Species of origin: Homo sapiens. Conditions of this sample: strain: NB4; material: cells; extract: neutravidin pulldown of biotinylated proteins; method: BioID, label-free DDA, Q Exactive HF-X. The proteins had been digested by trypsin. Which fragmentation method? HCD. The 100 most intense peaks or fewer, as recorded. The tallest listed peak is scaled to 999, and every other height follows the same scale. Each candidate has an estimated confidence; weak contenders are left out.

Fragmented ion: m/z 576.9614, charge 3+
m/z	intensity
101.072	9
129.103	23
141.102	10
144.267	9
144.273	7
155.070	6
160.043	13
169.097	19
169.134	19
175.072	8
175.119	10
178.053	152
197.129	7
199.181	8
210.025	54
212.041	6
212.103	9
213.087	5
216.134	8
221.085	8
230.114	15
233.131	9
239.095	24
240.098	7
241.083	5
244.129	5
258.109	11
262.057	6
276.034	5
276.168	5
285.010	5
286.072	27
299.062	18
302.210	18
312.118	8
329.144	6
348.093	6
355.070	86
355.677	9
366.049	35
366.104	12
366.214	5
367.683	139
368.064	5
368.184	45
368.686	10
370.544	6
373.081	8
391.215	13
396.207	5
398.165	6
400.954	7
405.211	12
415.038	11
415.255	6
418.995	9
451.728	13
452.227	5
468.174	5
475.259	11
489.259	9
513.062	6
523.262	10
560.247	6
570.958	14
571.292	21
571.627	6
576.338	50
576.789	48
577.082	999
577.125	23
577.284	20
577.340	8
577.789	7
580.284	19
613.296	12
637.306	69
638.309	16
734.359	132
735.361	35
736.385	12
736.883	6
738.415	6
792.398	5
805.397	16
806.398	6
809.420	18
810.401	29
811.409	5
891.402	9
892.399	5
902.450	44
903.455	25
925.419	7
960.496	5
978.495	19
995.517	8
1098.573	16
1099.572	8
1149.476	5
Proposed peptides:
1. QEASSKPVPAPGGGGFSR, probability 99%
PTMs: none
Intensity explained: 34%
Bond coverage: 10 of 17
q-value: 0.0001
Protein's organism: Homo sapiens
Order taken from the database: Q1-E2, S4-K6, P7-V8, G14-S17
Peak identities: y8++ at 367.683, y8 at 734.359, y7 at 637.306, y8++ M+1 at 368.184, y10 at 902.450, y8 M+1 at 735.361, b8-NH3 at 810.401, y10 M+1 at 903.455, precursor-NH3+++ at 571.292, y6 at 580.284, int PV-CO at 169.134, int PA at 169.097, b10-NH3 at 978.495, b8-H2O at 809.420, y12 at 1098.573, y9 at 805.397, y7 M+1 at 638.309, a2 at 230.114, precursor-H2O+++ at 570.958, y10++ at 451.728, b6-H2O at 613.296, b8-H2O++ at 405.211, y16++ at 736.385, b2 at 258.109, int PA-CO at 141.102, y5 at 523.262, y1 at 175.119, y8++ M+2 at 368.686, a1 at 101.072, b10-H2O++ at 489.259, b7-H2O++ at 355.677, int PGG at 212.103, b10 at 995.517, int SS at 175.072, int SK at 216.134, b3-NH3 at 312.118, y12 M+1 at 1099.572, int PV at 197.129, precursor-NH3+++ M+1 at 571.627, y9 M+1 at 806.398, b3 at 329.144, y16++ M+1 at 736.883, b4-H2O at 398.165, y10++ M+1 at 452.227, b8-NH3 M+1 at 811.409, y17-NH3++ at 792.398, b2-NH3 at 241.083